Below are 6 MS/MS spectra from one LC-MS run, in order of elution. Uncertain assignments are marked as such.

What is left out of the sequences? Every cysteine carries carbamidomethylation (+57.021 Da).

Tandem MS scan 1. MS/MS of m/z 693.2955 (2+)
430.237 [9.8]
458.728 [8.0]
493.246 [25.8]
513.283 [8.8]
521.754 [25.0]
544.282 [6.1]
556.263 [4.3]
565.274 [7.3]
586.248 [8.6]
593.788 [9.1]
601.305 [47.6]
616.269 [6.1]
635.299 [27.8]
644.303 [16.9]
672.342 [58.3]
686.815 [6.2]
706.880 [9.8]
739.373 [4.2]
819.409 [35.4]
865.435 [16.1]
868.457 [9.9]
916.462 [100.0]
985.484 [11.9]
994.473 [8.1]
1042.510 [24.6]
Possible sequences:
#1 TGSGS(ph)PFAGNSPAR: near certain
Modifications: phosphorylation on S5
Chemical formula: C54H85N18O23P
Intensity explained: 77%
Peaks accounted for: 430.237 y4+, 493.246 y10-H3PO4++, 521.754 y11-H3PO4++, 544.282 y5+, 565.274 y12-H3PO4++, 593.788 y13-H3PO4++, 601.305 y6+, 616.269 b7-H3PO4+, 644.303 precursor-H3PO4++, 672.342 y7+, 819.409 y8+, 916.462 y9+, 985.484 y10-H3PO4+, 1042.510 y11-H3PO4+

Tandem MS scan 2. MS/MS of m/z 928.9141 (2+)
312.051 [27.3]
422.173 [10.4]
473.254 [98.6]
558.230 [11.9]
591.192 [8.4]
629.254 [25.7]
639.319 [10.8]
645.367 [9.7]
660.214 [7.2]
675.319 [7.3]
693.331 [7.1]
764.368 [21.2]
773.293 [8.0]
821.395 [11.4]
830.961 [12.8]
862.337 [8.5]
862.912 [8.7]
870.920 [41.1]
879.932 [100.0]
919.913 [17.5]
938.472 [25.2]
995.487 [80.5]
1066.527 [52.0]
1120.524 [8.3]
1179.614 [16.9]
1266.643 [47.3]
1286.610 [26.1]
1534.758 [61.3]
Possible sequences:
#1 SHS(ph)QASLAGPGPVDPSNR: very likely
Modifications: phosphorylation on S3
Chemical formula: C73H118N25O30P
Intensity explained: 79%
Peaks accounted for: 422.173 b4-H3PO4+, 473.254 y4+, 591.192 b5+, 660.214 b6-H2O+, 693.331 b7-H3PO4+, 764.368 b8-H3PO4+, 773.293 b7-H2O+, 821.395 b9-H3PO4+, 862.337 b8+, 879.932 precursor-H3PO4++, 919.913 precursor-H2O++, 938.472 y9+, 995.487 y10+, 1066.527 y11+, 1179.614 y12+, 1266.643 y13+, 1286.610 b14-H3PO4+, 1534.758 y16-H3PO4+

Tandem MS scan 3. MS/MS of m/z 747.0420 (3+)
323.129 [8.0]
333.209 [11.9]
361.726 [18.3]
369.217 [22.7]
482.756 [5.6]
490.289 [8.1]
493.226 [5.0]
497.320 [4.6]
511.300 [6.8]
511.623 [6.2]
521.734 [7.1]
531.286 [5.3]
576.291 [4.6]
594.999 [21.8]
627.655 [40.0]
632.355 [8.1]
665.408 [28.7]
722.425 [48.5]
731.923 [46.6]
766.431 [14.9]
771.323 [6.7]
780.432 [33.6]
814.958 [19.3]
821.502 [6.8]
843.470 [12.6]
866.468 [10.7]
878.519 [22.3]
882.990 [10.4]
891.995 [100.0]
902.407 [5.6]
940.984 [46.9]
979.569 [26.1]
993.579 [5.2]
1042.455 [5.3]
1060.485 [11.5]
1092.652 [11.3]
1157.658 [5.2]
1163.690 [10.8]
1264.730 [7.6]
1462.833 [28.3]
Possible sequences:
#1 ETQPGPS(ph)PTTALTGVGPAKPPR: near certain
Modifications: phosphorylation on S7
Chemical formula: C94H156N27O34P
Intensity explained: 70%
Peaks accounted for: 333.209 y6++, 490.289 y10++, 497.320 y4+, 627.655 y19+++, 665.408 y6+, 722.425 y7+, 731.923 y15++, 766.431 y16-H3PO4++, 814.958 y17-H3PO4++, 821.502 y8+, 843.470 y18-H3PO4++, 878.519 y9+, 891.995 y19-H3PO4++, 940.984 y19++, 979.569 y10+, 1092.652 y11+, 1163.690 y12+, 1264.730 y13+, 1462.833 y15+

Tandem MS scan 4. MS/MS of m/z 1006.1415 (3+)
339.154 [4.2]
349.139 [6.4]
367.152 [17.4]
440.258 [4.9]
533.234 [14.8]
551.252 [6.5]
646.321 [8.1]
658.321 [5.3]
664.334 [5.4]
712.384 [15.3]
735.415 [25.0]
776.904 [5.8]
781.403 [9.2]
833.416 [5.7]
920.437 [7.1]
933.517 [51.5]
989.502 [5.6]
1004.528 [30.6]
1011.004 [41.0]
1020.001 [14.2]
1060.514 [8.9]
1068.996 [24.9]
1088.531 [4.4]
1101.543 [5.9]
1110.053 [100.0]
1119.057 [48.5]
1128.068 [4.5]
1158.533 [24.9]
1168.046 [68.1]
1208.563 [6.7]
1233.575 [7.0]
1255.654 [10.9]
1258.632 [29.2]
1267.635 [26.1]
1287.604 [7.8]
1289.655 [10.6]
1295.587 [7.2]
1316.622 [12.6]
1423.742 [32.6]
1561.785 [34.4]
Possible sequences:
#1 EPSAPSIPTPAYQSS(ph)PAGGHAPTPPTPAPR: likely
#2 EPSAPSIPTPAYQS(ph)SPAGGHAPTPPTPAPR: long shot
The fragments leave the site open.
Peaks accounted for for the first candidate: 440.258 y4+, 658.321 int(PTPAYQ), 664.334 b7-H2O+, 735.415 y7+, 933.517 y9+, 1020.001 y21-H3PO4++, 1068.996 y21++, 1119.057 y23-H3PO4++, 1168.046 y23++, 1255.654 y13+, 1267.635 y26-H3PO4++, 1316.622 y26++, 1423.742 y15+

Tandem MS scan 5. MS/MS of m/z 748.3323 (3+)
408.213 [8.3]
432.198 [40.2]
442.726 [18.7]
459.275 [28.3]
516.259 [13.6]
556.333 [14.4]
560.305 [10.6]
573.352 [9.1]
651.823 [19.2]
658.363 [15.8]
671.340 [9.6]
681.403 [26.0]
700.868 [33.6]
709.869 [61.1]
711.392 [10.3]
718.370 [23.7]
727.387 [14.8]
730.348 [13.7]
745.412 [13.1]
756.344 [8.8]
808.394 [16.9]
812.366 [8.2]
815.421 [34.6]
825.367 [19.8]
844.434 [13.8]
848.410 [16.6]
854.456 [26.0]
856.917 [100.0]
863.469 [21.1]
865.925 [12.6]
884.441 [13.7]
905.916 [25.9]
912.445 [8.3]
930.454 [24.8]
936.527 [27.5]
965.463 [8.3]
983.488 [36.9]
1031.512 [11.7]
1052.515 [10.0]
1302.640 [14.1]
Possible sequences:
#1 S(ph)PHQLLSPSSFS(ph)PSATPSQK: very likely
Modifications: phosphorylation on S1 and phosphorylation on S12
Chemical formula: C91H145N25O37P2
Intensity explained: 34%
Peaks accounted for: 408.213 y8++, 432.198 b4-H3PO4+, 442.726 y9-H3PO4++, 516.259 y10-H3PO4++, 560.305 y5+, 651.823 y13-H3PO4++, 658.363 b6-H3PO4+, 718.370 y7+, 745.412 b7-H3PO4+, 756.344 b6+, 815.421 y8+, 825.367 b7-H2O+, 848.410 y16-H2O++, 884.441 y9-H3PO4+, 912.445 y17-H2O++, 1031.512 y10-H3PO4+, 1302.640 y13-H3PO4+

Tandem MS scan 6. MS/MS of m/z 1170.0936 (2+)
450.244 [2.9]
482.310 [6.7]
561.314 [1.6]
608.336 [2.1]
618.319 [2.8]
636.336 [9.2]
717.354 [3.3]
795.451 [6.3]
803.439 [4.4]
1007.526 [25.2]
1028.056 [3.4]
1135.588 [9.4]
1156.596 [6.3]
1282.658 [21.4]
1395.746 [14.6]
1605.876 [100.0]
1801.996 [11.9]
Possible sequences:
#1 SVS(ph)PSPVPLLFQPDQNAPPIR: toss-up
#2 SVSPS(ph)PVPLLFQPDQNAPPIR: long shot
The fragments leave the site open.
Peaks accounted for for the first candidate: 482.310 y4+, 636.336 b7-H3PO4+, 795.451 y7+, 803.439 y14++, 1007.526 y9+, 1028.056 y19-H3PO4++, 1135.588 y10+, 1282.658 y11+, 1395.746 y12+, 1605.876 y14+, 1801.996 y16+

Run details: Species: Homo sapiens. Cells lysed in urea buffer, digested with trypsin beads, desalted on C18 plus carbon tips, phosphopeptides enriched with TiO2; label-free LC-MS/MS on a Q Exactive. Conditions of this sample: strain: P31/FUJ; material: acute myeloid leukaemia cell line cells; health: acute myeloid leukaemia; extract: phosphopeptide enrichment (TiO2). Digestion enzyme: trypsin. Which instrument? Q Exactive.